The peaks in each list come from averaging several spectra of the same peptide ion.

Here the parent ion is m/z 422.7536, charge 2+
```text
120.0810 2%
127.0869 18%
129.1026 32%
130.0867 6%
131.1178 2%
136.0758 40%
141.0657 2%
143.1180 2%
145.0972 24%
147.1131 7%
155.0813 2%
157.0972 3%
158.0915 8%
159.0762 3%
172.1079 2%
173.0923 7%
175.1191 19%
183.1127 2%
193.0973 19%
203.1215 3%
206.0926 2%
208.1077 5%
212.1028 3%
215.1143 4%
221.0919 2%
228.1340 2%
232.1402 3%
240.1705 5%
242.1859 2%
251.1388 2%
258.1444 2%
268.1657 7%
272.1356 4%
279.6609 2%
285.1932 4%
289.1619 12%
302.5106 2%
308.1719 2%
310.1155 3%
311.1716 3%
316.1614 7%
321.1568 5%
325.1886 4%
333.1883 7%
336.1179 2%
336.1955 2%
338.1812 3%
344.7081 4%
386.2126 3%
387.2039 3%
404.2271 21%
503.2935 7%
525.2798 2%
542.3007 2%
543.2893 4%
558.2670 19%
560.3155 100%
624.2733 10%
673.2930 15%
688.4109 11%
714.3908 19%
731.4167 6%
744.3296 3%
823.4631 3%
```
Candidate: (+43.01)-IKGVATGR [likely, 65%]; alternatively IK(+43.01)GVATGR [unlikely, 30%]
The doubt is over which residue is modified.
Species: Escherichia coli
Fragment annotation for the leading candidate: y1 at 175.12 | y2 at 232.14 | y3 at 333.19 | y4 at 404.23 | y5 at 503.29 | y6 at 560.32 | y7 at 688.41 | y7++ at 344.71 | b1 at 157.10 | b2 at 285.19 | y1-NH3 at 158.09 | y2-NH3 at 215.11 | y3-NH3 at 316.16 | y4-H2O at 386.21 | y6-H2O at 542.30 | y6-NH3 at 543.29 | y7-NH3++ at 336.20 | b2-NH3 at 268.17 | b3-NH3 at 325.19 | a1 at 129.10 | TG-H2O internal at 141.07 | AT-CO internal at 145.10 | AT-H2O internal at 155.08 | TG internal at 159.08 | AT internal at 173.09 | GVA internal at 228.13

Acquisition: Sampled organism(s): Escherichia coli. The fragments were produced by HCD.